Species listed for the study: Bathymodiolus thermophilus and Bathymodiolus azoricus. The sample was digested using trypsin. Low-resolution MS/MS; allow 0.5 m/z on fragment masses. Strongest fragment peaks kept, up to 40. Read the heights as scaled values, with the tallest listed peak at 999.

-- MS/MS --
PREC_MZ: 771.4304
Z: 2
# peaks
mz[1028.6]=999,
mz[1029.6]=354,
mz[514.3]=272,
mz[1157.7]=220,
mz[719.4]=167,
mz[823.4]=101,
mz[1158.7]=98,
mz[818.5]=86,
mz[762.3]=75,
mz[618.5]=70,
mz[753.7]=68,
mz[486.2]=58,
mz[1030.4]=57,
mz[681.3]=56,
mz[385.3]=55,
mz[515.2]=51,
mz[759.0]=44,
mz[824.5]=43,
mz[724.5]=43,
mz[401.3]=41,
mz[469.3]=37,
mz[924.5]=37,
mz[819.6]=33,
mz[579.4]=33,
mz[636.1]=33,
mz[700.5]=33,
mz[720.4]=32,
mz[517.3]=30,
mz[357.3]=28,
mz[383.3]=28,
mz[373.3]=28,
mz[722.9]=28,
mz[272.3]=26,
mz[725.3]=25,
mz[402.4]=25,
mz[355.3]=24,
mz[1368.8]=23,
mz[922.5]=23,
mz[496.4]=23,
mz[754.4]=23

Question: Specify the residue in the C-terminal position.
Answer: It is arginine (R).

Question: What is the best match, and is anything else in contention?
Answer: GDVIEPIVTTQTIR [almost certain, 99%]

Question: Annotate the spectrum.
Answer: [(517.3, "y4"), (618.5, "y5 +T"), (719.4, "y6 +T"), (818.5, "y7 +V"), (1028.6, "y9 +PI"), (1157.7, "y10 +E"), (579.4, "y10^2"), (636.1, "y11^2 +I"), (272.3, "b3 +GDV"), (385.3, "b4 +I"), (514.3, "b5 +E"), (724.5, "b7 +PI"), (823.4, "b8 +V"), (924.5, "b9 +T"), (496.4, "b5-H2O"), (357.3, "a4"), (486.2, "a5"), (515.2, "b5 13C"), (720.4, "y6 13C"), (725.3, "b7 13C"), (819.6, "y7 13C"), (824.5, "b8 13C"), (1029.6, "y9 13C"), (1158.7, "y10 13C")]

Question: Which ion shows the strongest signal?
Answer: What appears at m/z 1028.6 is y9, namely the last 9 residues (PIVTTQTIR), charge 1+.